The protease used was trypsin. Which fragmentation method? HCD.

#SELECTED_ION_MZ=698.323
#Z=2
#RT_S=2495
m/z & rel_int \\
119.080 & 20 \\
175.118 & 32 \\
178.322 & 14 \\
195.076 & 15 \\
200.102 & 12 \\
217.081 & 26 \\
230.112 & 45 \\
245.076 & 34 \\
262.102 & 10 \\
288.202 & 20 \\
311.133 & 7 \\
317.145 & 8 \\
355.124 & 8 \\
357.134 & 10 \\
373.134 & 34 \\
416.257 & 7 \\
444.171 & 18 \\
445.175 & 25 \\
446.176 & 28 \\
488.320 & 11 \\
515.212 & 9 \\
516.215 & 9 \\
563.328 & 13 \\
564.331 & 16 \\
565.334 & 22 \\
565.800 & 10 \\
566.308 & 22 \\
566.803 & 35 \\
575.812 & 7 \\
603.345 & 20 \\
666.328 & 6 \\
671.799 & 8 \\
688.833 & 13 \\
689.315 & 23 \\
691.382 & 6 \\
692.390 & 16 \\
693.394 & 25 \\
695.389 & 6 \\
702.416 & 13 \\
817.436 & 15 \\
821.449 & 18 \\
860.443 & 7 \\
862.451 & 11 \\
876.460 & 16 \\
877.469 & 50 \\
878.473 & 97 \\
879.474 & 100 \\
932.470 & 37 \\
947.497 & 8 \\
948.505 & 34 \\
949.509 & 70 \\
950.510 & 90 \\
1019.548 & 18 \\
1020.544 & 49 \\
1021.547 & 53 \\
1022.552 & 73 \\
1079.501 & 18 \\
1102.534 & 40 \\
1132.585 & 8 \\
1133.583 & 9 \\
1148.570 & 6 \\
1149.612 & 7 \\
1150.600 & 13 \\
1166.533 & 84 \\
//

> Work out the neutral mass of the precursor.
The calculation (m/z − 1.00728) × 2 returns 1394.631 Da.

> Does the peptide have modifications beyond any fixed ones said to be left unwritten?
Yes, this peptide carries oxidation on M4.

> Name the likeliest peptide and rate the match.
{"TQSM[Oxidation]DDVDTVLR": "high, 99%"}

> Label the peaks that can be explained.
175.118 is y1 | 230.112 is b2 | 288.202 is y2 | 317.145 is b3 | 446.176 is b4-H2O | 488.320 is y4 | 515.212 is b5-CH4SO | 603.345 is y5 | 666.328 is parent-CH4SO++ | 689.315 is parent-H2O++ | 702.416 is y6 | 817.436 is y7 | 932.470 is y8 | 1079.501 is y9 | 1102.534 is y10-CH4SO | 1166.533 is y10

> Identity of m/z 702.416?
It is y6 at m/z 702.416: the last 6 residues (VDTVLR), charge 1+.

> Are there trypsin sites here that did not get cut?
None.